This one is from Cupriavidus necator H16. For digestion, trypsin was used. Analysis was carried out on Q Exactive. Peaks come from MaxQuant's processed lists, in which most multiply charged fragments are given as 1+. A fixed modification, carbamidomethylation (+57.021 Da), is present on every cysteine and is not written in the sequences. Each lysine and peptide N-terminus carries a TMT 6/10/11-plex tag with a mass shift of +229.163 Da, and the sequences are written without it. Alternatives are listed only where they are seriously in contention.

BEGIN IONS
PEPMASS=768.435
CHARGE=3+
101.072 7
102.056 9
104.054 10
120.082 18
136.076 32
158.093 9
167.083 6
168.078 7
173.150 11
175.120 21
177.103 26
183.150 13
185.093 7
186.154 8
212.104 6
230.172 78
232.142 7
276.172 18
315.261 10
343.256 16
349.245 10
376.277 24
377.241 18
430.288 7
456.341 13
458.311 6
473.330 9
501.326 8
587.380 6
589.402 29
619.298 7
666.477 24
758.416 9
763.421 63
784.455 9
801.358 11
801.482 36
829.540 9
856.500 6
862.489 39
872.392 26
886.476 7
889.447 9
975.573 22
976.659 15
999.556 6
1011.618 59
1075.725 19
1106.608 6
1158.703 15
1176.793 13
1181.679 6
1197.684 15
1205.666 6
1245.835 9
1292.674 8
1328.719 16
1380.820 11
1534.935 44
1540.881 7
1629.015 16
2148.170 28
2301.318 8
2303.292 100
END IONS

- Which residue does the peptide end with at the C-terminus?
  It is arginine (R).

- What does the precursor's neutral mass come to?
  That works out to 2302.283 Da: (m/z − 1.00728) × 3.

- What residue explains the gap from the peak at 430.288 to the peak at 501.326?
  Measured gap 71.038 versus residue mass 71.037: a match to alanine (A).

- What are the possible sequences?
  LSAFDVIMGEPIPDKGR, probability 0.99

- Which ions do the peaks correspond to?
    102.056 immonium E
  104.054 immonium M
  120.082 immonium F
  158.093 y1-NH3
  175.120 y1
  230.172 tag ion
  232.142 y2
  315.261 a1
  343.256 b1
  430.288 b2
  473.330 a3
  501.326 b3
  589.402 y3
  763.421 b5
  784.455 y5-NH3
  801.482 y5
  862.489 b6
  975.573 b7
  1011.618 y7
  1106.608 b8
  1197.684 y9
  1292.674 b10
  1328.719 y10
  1540.881 y12
  2303.292 precursor

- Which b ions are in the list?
  b1, b2, b3, b5, b6, b7, b8 and b10.

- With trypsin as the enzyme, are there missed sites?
  1 left uncut: after K15.

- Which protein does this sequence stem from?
  Phosphoribosylaminoimidazole-succinocarboxamide synthase (purC, Q0KE53), residues 40 to 56.